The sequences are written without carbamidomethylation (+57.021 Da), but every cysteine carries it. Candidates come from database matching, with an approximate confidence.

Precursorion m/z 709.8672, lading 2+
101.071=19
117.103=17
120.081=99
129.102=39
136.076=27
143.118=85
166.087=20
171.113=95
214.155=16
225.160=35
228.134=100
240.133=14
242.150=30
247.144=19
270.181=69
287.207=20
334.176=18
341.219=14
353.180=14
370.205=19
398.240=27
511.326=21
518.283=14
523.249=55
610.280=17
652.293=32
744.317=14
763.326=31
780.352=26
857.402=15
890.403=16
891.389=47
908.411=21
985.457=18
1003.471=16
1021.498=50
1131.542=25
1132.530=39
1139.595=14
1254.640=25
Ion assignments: 101.07 immonium Q, 120.08 immonium F, 143.12 a2, 166.09 y1, 171.11 b2, 214.16 int QL-CO, 228.13 int VQ, 242.15 int QL, 270.18 b3, 341.22 int LVQ, 370.21 int QLQ, 398.24 b4, 511.33 b5, 523.25 y4, 652.29 y5, 763.33 y6-NH3, 780.35 y6, 890.40 y7-H2O, 891.39 y7-NH3, 908.41 y7, 1021.50 y8, 1131.54 y9-H2O, 1132.53 y9-NH3, 1139.60 b10
Proposed peptide: GLVQLQQEKDNF (0.99)
Monoisotopic mass: 1417.7201 Da | Precursor error: -0.2 ppm | Share of listed intensity explained: 75% | Cleavages seen: 9 of 11 | Termini: one end was not made by the enzyme | Order not fixed by the main ion series: G1-L2, K9-D10

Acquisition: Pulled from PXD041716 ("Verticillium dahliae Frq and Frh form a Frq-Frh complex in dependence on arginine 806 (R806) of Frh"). The origin of the sample is Verticillium dahliae JR2. Sample details: strain: JR2; material: mycelium; medium: simulated xylem medium; time: 2 days; extract: GFP pull-down eluate. Cleaved with trypsin. Run on Q Exactive HF. Processing: isotope clusters collapsed and converted to charge 1; other peaks left as measured.